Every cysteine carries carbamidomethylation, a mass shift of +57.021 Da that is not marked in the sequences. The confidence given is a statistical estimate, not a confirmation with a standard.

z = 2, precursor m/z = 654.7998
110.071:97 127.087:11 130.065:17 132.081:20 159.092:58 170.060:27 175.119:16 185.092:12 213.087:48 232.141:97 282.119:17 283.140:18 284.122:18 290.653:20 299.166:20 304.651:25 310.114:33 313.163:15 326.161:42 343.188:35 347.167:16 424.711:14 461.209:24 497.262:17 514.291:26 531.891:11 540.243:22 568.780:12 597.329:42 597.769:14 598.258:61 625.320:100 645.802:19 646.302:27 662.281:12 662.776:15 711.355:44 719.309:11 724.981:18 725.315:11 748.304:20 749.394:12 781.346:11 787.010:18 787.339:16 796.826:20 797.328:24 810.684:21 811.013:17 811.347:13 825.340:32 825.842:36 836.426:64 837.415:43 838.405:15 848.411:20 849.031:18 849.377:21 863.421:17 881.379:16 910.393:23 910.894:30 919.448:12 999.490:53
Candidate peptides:
1) DGHYSWSSTLR (almost certain)
Mods: none | Elemental formula: C57H81N17O19 | Calculated monoisotopic mass: 1307.5895 Da | Share of listed intensity explained: 24% | Backbone bonds with an ion: 5 of 10 | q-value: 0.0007 | Neutral mass: 1307.585 Da | Stretches of unproven order: D1-G2, W6-L10
Assignments: imm H (110.071), imm W (159.092), y1 (175.119), a3 (282.119), b3 (310.114), y9++ (568.780), parent-H2O++ (645.802), parent-H2O++ iso1 (646.302), y6 (749.394), y7 (836.426), y8 (999.490)
Probable co-eluting peptide: WRPGQPDAWTNHGLGPGDEDCAHLHNDGR (5+, m/z 653.89): y2 (232.141), b2 (343.188), y3 (347.167), y4 (461.209), b4 (497.262), b5 (625.320), y6 (711.355), y7 (848.411), y8 (919.448)

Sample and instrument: Organism: Scophthalmus maximus. Sample conditions: material: liver lipid droplets; time: 48 hours post-injection; treatment: PBS injection (control). The digestion used trypsin. How were the spectra acquired? On Q Exactive HF, using HCD.